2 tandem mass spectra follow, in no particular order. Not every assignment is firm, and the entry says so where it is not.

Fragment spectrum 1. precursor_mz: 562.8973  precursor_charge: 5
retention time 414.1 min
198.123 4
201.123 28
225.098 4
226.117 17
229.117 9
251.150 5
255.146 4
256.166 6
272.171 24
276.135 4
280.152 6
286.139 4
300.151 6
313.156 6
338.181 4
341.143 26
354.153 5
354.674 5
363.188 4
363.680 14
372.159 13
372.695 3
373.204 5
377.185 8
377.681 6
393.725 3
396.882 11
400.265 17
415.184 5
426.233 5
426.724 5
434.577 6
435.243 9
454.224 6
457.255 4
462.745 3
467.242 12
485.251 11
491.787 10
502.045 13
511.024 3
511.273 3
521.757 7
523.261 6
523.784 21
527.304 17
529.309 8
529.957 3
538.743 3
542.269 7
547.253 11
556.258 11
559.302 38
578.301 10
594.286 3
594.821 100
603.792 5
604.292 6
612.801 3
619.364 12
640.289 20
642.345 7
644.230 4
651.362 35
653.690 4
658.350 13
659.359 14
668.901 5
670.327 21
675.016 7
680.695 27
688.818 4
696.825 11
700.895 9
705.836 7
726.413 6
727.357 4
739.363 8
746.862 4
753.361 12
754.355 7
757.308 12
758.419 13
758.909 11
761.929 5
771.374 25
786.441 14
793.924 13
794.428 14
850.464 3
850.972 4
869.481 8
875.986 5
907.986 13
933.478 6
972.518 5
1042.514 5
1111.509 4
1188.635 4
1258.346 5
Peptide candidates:
- FSHLGQTPQDIADVIAALM(ox)KEEKPR (0.75)
Interpreted peaks:
594.821 y10 2+
559.302 y9 2+
651.362 y11 2+
201.123 int. DI-CO
680.695 y18 3+
341.143 int. PQD
771.374 b7
272.171 y2
670.327 b6
523.784 y8 2+
640.289 int. PQDIAD
226.117 int. PQ
400.265 y3
527.304 y9-CH4SO 2+
786.441 y6
794.428 y14 2+ iso1
658.350 y5
793.924 y14 2+
907.986 y16 2+
619.364 y11-CH4SO 2+
753.361 b7-H2O
467.242 y7 2+
556.258 b10 2+
485.251 b4
696.825 b13-H2O 2+
396.882 y10 3+
547.253 b10-H2O 2+
491.787 y8-CH4SO 2+
229.117 int. DI
435.243 y7-CH4SO 2+
700.895 y12 2+
529.309 y4
869.481 y7-CH4SO
377.185 b7-H2O 2+
705.836 b13 2+
542.269 b5
754.355 b7-NH3
454.224 int. PQDI
933.478 y7
377.681 b7-NH3 2+
604.292 b11-NH3 2+
434.577 y11 3+
256.166 int. IAA
354.153 b3-H2O
603.792 b11-H2O 2+
668.901 y12-CH4SO 2+
373.204 y9 3+
761.929 y14-CH4SO 2+
251.150 int. HL
875.986 y16-CH4SO 2+
276.135 int. M(ox)K
198.123 int. PQ-CO
338.181 int. SHL
1188.635 y10
255.146 y2-NH3
286.139 int. ADV
225.098 int. SH
457.255 a4
850.972 y15 2+ iso1
1111.509 b10
612.801 b11 2+
393.725 y6 2+
850.464 y15 2+

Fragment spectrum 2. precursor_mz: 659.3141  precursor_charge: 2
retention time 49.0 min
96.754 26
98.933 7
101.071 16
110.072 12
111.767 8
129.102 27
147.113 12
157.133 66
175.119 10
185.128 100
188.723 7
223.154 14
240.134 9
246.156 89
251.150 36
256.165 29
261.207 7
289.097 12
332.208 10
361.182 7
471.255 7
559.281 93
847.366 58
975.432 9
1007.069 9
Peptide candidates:
- IAASQC(cam)QPTDAR (0.70)
- LAASQC(cam)QPTDAR (0.30)
These differ only by I and L, which have the same mass.
Interpreted peaks under the best match:
185.128 b2
559.281 y5
246.156 y2
157.133 a2
847.366 y7
256.165 b3
101.071 imm Q
289.097 int. QC(cam)
175.119 y1
975.432 y8
361.182 y3
471.255 b5

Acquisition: Taxon: Trichoplax sp. H2. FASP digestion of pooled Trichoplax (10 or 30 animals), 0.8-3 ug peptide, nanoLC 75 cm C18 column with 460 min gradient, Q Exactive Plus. Recorded for this sample: material: whole animals. The proteins had been digested by trypsin. Fragmentation method: HCD.